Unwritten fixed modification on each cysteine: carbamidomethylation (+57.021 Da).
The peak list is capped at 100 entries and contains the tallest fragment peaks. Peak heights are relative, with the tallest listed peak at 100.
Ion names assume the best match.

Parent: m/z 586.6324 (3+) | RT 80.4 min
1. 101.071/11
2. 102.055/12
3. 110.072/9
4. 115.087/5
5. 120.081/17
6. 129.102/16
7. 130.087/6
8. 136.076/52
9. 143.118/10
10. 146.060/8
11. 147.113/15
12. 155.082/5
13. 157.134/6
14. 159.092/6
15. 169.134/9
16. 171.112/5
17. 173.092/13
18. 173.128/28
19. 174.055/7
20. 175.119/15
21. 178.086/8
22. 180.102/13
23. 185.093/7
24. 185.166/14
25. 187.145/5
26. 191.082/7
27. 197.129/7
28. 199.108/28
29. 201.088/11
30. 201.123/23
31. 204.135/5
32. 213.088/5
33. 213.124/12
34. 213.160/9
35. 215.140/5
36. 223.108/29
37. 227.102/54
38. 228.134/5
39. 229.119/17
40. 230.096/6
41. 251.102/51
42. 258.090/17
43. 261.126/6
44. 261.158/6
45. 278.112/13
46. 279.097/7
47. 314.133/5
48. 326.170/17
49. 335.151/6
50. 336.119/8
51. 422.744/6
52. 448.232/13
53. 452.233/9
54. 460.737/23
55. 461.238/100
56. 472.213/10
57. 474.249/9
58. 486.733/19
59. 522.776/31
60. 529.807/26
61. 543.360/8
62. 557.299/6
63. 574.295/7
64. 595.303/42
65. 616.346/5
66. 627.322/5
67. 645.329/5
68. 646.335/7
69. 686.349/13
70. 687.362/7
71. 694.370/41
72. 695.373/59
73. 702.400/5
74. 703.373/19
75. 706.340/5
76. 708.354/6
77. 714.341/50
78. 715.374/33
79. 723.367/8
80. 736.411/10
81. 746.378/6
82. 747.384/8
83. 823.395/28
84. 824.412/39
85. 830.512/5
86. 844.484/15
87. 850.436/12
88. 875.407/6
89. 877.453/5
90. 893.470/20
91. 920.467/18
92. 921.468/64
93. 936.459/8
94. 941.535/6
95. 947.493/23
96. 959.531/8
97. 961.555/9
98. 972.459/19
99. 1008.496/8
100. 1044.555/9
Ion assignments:
714.341	b6
522.776	y9(2+)
947.493	y8
703.373	y6
120.081	imm F
175.119	y1
686.349	y6-17
850.436	y7
102.055	imm E
101.071	imm Q
472.213	b4
1044.555	y9
474.249	y8(2+)
616.346	y5
Call: RDEAIEPPFSAEQLR (very likely)
Modifications: none; Error: +0.5 ppm; Explained intensity: 15%; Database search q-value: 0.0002; Precursor neutral mass: 1756.875 Da
Likely also present: YSPEVFICR, 2+, precursor 585.78. Ions: b2 251.102, y2 335.151, y3 448.232, y4 595.303, y5 694.370, y7 920.467

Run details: Enzyme used for proteolysis: trypsin. Precursors were fragmented using HCD.